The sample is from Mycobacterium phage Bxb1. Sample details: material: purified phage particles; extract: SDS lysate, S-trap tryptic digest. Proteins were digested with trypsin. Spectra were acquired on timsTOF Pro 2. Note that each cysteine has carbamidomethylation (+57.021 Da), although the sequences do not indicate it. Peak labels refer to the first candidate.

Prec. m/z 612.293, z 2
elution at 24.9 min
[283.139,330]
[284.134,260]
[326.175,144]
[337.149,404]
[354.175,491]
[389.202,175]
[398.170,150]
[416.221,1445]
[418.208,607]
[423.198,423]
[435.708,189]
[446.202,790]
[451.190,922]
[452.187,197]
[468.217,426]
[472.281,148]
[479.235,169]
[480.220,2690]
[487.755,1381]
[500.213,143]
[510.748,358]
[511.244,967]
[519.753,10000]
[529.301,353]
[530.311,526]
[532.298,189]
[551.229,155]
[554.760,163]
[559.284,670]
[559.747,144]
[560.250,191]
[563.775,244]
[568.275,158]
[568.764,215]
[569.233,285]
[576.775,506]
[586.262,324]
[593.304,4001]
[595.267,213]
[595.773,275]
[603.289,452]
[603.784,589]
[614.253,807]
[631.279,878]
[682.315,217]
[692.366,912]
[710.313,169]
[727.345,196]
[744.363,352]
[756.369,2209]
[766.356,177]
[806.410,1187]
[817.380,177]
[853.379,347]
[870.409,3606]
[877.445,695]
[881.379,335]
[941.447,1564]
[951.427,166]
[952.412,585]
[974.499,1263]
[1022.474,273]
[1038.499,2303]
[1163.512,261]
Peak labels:
423.20 → y3
480.22 → y4
593.30 → y5
756.37 → y6
870.41 → y7
435.71 → y7²⁺
941.45 → y8
1038.50 → y9
519.75 → y9²⁺
576.78 → y10²⁺
283.14 → b3
354.18 → b4
468.22 → b5
631.28 → b6
744.36 → b7
416.22 → y4-CH4SO
692.37 → y6-CH4SO
806.41 → y7-CH4SO
853.38 → y7-NH3
877.45 → y8-CH4SO
974.50 → y9-CH4SO
487.76 → y9-CH4SO²⁺
510.75 → y9-H2O²⁺
511.24 → y9-NH3²⁺
337.15 → b4-NH3
451.19 → b5-NH3
614.25 → b6-NH3
603.29 → p-H2O²⁺
603.78 → p-NH3²⁺
446.20 → int. PANY
559.28 → int. PANYL
Plausible peptides:
  ANPANYLGTM[+15.9949]R (very high, 99%)
Mods: oxidation on M10; Matched intensity: 84%; Bonds covered: 8 of 10; Species: Mycobacterium phage; Residues the ladder does not order: T9-R11